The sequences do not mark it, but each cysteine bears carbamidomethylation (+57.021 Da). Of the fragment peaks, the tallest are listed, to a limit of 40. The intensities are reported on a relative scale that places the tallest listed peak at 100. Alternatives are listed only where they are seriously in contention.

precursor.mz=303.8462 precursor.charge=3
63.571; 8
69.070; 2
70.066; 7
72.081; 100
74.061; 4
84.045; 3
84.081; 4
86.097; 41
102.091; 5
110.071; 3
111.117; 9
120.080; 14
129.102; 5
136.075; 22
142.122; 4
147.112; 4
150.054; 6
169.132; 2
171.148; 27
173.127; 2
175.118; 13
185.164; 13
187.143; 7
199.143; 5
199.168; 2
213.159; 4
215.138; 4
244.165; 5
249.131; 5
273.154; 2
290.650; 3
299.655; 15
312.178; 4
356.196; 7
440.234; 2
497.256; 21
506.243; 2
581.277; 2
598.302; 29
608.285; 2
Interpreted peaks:
175.118: y1 +R
312.178: y2 +H
440.234: y3 +Q
497.256: y4 +G
249.131: y4^2
598.302: y5 +T
299.655: y5^2
356.196: y6^2 +L
199.143: b2 +VV
581.277: y5-NH3
290.650: y5-H2O^2
171.148: a2
185.164: internal VL-CO
187.143: internal LT-CO
213.159: internal VL
215.138: internal LT
72.081: immonium V
74.061: immonium T
84.045: immonium Q-NH3
86.097: immonium L/I
110.071: immonium H
Sequence: VVLTGQHR (prob. 99%)
PTMs: none; Precursor error: -2.7 ppm; Explained intensity: 74%; Backbone bonds with an ion: 6 of 7; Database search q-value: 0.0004; Observed mass: 908.517 Da; Order not fixed by the main ion series: none

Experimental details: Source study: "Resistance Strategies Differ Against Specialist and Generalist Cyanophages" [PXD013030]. Experimental condition: organism: Synechococcus; treatment: cyanophage infection. The sample was digested using trypsin. The mass spectrometer used was Q Exactive, with HCD as the fragmentation method.